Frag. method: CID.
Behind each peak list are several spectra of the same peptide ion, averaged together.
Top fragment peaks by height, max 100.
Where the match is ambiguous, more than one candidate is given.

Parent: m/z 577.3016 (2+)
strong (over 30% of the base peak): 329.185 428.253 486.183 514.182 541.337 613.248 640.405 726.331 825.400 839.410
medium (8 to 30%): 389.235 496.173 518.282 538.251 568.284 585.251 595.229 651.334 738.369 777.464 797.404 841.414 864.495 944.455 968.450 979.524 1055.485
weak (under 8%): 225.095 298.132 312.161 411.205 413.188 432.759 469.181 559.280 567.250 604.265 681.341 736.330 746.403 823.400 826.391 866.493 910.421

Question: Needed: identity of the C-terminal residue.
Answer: Arginine (R)

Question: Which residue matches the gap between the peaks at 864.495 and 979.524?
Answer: The match is aspartate (D): gap 115.029, residue mass 115.027.

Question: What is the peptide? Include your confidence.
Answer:
* SSDSHVLVPGR, 99%

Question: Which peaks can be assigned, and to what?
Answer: 541.34 (y5) | 640.41 (y6) | 613.25 (b6) | 514.18 (b5) | 726.33 (b7) | 486.18 (a5) | 825.40 (b8) | 329.19 (y3) | 428.25 (y4) | 585.25 (a6) | 496.17 (b5-H2O) | 389.24 (y7^2) | 777.46 (y7) | 979.52 (y9) | 568.28 (p-H2O^2) | 797.40 (a8) | 864.50 (y8) | 312.16 (y3-NH3) | 826.39 (b8 iso1) | 225.10 (internal SH)

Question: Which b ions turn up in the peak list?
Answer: b5, b6, b7 and b8.

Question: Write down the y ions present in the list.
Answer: y3, y4, y5, y6, y7, y8 and y9.

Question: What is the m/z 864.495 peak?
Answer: At m/z 864.495: y8, corresponding to the last 8 residues (SHVLVPGR), charge 1+.